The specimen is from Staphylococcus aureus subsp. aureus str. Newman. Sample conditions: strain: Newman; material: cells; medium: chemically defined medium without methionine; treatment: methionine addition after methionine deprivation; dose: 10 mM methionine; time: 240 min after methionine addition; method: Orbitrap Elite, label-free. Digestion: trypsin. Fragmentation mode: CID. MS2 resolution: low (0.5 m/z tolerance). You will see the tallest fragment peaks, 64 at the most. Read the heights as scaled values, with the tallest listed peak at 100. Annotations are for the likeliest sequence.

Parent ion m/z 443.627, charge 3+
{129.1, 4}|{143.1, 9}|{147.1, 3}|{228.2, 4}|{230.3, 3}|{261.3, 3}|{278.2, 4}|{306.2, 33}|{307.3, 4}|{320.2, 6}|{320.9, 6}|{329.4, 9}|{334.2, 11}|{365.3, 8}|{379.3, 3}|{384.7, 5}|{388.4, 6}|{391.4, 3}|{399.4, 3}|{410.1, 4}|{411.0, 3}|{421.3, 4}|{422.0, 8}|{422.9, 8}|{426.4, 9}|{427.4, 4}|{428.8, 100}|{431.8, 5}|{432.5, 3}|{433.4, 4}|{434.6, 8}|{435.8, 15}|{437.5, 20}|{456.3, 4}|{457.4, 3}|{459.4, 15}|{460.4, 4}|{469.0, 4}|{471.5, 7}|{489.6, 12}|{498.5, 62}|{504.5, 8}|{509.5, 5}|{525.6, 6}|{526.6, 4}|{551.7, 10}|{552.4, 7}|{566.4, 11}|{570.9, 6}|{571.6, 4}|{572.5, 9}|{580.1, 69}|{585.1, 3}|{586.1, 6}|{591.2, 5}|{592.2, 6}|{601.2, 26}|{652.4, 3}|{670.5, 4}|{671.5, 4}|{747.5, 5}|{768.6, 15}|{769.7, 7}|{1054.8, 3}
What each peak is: 143.1 = a1, 147.1 = y1, 306.2 = a2, 334.2 = b2, 379.3 = b6(2+), 384.7 = y7(2+), 388.4 = y3, 433.4 = b3, 435.8 = b7(2+), 459.4 = y4, 460.4 = y4+i, 471.5 = b8(2+), 498.5 = y9(2+), 572.5 = y5, 580.1 = y10(2+), 671.5 = y6, 768.6 = y7, 769.7 = y7+i, 1054.8 = b9
Top candidate: (+57.02)-LYVKPVLALKK
ID confidence: fair, 80%
Other contenders: something else, speculative, 20%